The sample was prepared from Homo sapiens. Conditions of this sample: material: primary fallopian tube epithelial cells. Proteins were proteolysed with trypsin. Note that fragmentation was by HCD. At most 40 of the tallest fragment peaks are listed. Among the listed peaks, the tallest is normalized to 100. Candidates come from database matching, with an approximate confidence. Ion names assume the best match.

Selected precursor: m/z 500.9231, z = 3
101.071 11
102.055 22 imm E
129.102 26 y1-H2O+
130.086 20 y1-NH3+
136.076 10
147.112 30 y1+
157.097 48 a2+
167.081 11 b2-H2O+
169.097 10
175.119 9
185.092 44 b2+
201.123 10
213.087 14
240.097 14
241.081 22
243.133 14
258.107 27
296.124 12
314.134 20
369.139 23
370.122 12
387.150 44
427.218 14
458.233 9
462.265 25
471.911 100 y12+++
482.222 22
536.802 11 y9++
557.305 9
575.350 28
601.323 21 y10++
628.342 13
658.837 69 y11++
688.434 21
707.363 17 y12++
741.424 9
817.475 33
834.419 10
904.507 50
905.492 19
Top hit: SPDEVLREGELEK - 0.90
Monoisotopic mass: 1499.7468 Da; Precursor error: +0.5 ppm; Cleavages seen: 5 of 12; Protein match: Pleckstrin homology-like domain family A member 2 (PHLDA2, Q53GA4); Position in protein: 3-15; Neutral mass: 1499.747 Da